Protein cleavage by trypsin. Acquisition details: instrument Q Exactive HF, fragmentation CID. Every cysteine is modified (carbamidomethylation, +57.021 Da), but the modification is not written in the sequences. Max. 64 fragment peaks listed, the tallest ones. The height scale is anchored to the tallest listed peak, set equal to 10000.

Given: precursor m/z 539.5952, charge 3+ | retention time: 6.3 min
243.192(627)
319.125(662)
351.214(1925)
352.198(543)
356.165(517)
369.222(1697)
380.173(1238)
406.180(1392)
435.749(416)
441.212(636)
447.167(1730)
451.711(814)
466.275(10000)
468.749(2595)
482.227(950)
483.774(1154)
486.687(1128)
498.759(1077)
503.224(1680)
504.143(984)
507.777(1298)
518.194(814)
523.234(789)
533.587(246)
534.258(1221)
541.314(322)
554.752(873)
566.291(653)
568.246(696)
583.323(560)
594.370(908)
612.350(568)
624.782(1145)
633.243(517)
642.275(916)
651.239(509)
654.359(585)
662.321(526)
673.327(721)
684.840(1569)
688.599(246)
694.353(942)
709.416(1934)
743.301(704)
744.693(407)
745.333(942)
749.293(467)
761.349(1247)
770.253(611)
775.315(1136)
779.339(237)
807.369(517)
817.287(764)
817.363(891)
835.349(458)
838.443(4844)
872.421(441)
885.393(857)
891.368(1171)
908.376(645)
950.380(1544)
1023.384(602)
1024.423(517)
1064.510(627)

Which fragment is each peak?
369.222	y3
466.275	y4
594.370	y5
838.443	y7
483.774	y8++
684.840	y12++
651.239	b6
779.339	b7
908.376	b8
1023.384	b9
624.782	b11++
351.214	y3-H2O
352.198	y3-NH3
518.194	b5-H2O
533.587	precursor-H2O+++

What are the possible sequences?
[-17.0265]-QHSAEDKEDKPPPR - 99%

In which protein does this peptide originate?
Protein PRRC2B (Prrc2b, Q7TPM1), residues 477 to 490.

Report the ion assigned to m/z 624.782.
For m/z 624.782, the assignment is b11++: the first 11 residues (QHSAEDKEDKP), charge 2+.

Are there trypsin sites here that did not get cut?
1, located after K7.

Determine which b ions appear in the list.
b6, b7, b8, b9 and b11.